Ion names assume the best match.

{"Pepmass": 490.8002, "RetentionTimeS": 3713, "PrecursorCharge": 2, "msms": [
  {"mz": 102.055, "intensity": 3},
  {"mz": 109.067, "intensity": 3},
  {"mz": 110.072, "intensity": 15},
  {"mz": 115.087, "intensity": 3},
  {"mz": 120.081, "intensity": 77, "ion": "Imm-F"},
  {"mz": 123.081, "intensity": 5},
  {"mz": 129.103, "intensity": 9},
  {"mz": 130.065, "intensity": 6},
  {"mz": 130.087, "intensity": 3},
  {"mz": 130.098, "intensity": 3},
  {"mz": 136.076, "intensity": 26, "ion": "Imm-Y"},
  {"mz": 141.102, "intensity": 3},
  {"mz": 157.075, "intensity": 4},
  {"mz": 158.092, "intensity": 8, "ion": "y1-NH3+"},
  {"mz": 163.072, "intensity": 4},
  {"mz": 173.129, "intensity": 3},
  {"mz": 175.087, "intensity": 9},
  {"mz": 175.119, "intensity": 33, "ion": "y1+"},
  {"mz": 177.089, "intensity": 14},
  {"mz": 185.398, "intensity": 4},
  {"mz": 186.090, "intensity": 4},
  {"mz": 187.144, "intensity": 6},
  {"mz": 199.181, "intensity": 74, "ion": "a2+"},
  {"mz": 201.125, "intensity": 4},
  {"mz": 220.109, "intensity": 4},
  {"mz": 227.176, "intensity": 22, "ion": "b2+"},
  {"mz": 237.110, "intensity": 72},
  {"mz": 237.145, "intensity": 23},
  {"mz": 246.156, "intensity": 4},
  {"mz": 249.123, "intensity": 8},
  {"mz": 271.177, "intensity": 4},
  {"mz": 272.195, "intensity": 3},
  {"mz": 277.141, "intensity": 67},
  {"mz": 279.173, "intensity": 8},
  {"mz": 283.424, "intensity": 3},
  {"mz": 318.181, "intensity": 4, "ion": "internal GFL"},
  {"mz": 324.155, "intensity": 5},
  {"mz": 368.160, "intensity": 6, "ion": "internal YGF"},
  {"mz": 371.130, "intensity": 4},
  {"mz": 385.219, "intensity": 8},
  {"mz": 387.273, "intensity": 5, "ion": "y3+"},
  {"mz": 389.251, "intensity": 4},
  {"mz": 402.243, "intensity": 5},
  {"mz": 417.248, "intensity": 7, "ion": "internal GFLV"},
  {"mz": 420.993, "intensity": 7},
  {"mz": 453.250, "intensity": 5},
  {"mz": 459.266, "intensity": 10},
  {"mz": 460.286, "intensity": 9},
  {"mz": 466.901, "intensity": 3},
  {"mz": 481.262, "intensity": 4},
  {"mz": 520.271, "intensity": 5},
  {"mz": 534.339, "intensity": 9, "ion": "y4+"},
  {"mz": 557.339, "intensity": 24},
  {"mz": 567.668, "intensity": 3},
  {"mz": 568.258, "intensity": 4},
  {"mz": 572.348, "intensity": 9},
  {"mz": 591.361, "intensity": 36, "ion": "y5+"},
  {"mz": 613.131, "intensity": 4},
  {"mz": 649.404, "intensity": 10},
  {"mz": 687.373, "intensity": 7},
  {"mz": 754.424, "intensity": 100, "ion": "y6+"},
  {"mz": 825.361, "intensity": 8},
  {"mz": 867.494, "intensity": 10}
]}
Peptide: LLYGFLVR
Probability: 99%
Other possibilities: none close
Elemental formula: C49H77N11O10 | Intensity explained: 48% | Bond coverage: 5 of 7 | Protein: Nicastrin (Ncstn, P57716) | Order not fixed by the main ion series: L6-V7

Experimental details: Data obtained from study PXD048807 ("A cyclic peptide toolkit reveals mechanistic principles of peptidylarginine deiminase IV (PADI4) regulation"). Taxon: Mus musculus. Sample details: strain: E14 mouse embryonic stem cells; material: cell lysate; genotype: stable expression of human PADI4; extract: cyclic peptide pull-down. For digestion, trypsin was used. Instrument: Q Exactive, HCD.